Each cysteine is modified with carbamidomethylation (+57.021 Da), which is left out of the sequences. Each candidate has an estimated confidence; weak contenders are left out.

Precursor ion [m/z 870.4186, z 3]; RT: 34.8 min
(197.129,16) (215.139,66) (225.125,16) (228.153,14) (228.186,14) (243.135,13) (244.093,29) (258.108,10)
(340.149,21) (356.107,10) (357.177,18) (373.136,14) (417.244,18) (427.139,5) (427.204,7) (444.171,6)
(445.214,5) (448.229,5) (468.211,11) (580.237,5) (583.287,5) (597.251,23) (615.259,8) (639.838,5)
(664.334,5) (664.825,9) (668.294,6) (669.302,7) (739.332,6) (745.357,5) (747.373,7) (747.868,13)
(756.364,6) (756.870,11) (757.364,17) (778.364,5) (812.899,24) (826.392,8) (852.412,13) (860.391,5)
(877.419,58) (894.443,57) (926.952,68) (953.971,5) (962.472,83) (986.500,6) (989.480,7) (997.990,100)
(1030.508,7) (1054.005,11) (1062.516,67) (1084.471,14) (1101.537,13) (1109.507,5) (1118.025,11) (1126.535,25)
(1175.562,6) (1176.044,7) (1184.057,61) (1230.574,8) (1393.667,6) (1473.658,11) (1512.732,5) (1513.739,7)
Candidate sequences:
1. EIDQEAAVEMSQLRDPQHDLER | 90%
Modified residues: none; Calculated monoisotopic mass: 2608.2187 Da; Precursor mass error: +5.8 ppm; Residues whose order the peaks leave open: E1-I2, S11-Q12, R14-D15, P16-D19, L20-R22
Explained peaks:
(197.129,16)[?] (215.139,66)[a2] (225.125,16)[b2-H2O] (228.153,14)[?] (228.186,14)[?] (243.135,13)[b2] (244.093,29)[internal DQ] (258.108,10)[internal QE]
(340.149,21)[b3-H2O] (356.107,10)[?] (357.177,18)[internal IDQ] (373.136,14)[internal DQE] (417.244,18)[y3] (427.139,5)[?] (427.204,7)[?] (444.171,6)[internal DQEA]
(445.214,5)[?] (448.229,5)[?] (468.211,11)[b4-H2O] (580.237,5)[?] (583.287,5)[y9²⁺] (597.251,23)[b5-H2O] (615.259,8)[b5] (639.838,5)[y10²⁺]
(664.334,5)[?] (664.825,9)[?] (668.294,6)[b6-H2O] (669.302,7)[?] (739.332,6)[b7-H2O] (745.357,5)[?] (747.373,7)[y12²⁺] (747.868,13)[y12²⁺ iso1]
(756.364,6)[?] (756.870,11)[?] (757.364,17)[?] (778.364,5)[?] (812.899,24)[y13²⁺] (826.392,8)[?] (852.412,13)[?] (860.391,5)[?]
(877.419,58)[y14²⁺] (894.443,57)[y7] (926.952,68)[y15²⁺] (953.971,5)[y16-NH3²⁺] (962.472,83)[y16²⁺] (986.500,6)[?] (989.480,7)[y17-NH3²⁺] (997.990,100)[y17²⁺]
(1030.508,7)[?] (1054.005,11)[y18-NH3²⁺] (1062.516,67)[y18²⁺] (1084.471,14)[?] (1101.537,13)[?] (1109.507,5)[?] (1118.025,11)[y19-NH3²⁺] (1126.535,25)[y19²⁺]
(1175.562,6)[?] (1176.044,7)[?] (1184.057,61)[y20²⁺] (1230.574,8)[?] (1393.667,6)[?] (1473.658,11)[?] (1512.732,5)[?] (1513.739,7)[?]

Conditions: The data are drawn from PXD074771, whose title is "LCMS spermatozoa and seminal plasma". The sample is from Equus caballus. Conditions of this sample: material: spermatozoa (semen pellet). The proteins had been digested by trypsin. Fragmentation: HCD; instrument: Q Exactive HF.